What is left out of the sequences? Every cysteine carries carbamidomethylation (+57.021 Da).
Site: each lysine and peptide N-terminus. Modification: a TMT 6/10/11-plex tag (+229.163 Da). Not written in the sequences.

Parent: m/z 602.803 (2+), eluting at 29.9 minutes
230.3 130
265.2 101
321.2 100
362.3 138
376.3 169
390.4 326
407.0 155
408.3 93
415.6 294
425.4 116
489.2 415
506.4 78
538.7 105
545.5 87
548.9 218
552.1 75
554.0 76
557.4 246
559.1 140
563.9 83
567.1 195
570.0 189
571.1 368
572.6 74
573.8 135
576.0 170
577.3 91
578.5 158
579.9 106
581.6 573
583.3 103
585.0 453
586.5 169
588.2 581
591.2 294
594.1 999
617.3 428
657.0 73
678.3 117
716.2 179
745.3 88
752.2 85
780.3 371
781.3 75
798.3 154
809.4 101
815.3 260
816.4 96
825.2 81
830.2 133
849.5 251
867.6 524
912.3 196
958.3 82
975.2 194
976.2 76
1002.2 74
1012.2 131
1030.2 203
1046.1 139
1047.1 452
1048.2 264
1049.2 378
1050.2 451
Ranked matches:
1. CVQYSYR: very high, 99%
Modifications: only the fixed ones | Elemental formula: C50[13C]4H82N13[15N]O15S | Cleavages seen: 5 of 6 | Measured neutral mass: 1203.591 Da | Order taken from the database: Y6-R7
Ions assigned:
594.1 p-H2O^2+
588.2 y4
867.6 b5
617.3 b3
489.2 b2
780.3 b4
390.4 b1
815.3 y6
716.2 y5
798.3 y6-NH3
362.3 a1
425.4 y3
816.4 y6 13C
408.3 y6^2+ or y3-NH3
781.3 b4 13C

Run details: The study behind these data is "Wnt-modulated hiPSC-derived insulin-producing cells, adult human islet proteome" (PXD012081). Sample origin: Homo sapiens. Sample conditions: run type: fraction series; material: hiPSC-derived pancreatic endocrine cells and adult pancreatic islets (mixed in TMT pool); extract: basic pH reversed-phase peptide fraction. For digestion, trypsin was used. MS instrument: Orbitrap Fusion | fragmentation: CID. Low-resolution MS/MS; allow 0.5 m/z on fragment masses.